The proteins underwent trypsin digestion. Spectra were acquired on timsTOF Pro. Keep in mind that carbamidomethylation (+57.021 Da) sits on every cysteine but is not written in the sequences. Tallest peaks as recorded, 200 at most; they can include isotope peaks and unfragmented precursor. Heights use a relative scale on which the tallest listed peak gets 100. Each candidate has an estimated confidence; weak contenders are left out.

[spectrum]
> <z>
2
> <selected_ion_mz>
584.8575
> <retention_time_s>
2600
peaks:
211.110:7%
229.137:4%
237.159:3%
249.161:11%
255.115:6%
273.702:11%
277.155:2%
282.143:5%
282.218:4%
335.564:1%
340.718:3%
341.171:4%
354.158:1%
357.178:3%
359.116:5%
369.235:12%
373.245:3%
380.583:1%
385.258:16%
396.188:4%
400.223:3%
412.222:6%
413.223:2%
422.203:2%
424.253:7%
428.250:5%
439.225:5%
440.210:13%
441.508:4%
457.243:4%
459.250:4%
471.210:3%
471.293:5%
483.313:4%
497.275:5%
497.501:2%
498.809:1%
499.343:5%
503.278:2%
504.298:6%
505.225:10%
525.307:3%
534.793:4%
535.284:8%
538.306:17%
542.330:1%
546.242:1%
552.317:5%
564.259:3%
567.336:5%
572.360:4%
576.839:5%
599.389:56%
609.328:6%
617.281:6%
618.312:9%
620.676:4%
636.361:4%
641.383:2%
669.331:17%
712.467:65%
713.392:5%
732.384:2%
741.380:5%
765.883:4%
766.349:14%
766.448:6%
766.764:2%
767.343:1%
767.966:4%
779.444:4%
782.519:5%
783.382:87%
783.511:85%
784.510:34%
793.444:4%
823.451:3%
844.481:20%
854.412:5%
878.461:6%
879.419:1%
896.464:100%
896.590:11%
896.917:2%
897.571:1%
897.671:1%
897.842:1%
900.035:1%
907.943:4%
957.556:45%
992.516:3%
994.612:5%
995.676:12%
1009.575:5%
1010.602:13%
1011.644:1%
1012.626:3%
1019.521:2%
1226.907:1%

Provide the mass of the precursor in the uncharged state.
1167.700 Da, found by subtracting 1.00728 from the m/z and multiplying the difference by 2.

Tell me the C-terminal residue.
Arginine, i.e. R.

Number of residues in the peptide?
The peptide has 11 residues.

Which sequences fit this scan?
GTNLALTIPLR
Match confidence: 99%
Alternative assignments: none

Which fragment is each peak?
y7 (783.511); y6 (712.467); y5 (599.389); y7 iso1 (784.510); y3 (385.258); b5-NH3 (440.210); y8 (896.590); b8-H2O (766.448); b6-H2O (552.317); b10 (994.612); b5-H2O (439.225); b5 (457.243); int. TNLA (400.223)

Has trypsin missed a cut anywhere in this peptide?
No, none.

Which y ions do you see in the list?
y3, y5, y6, y7 and y8.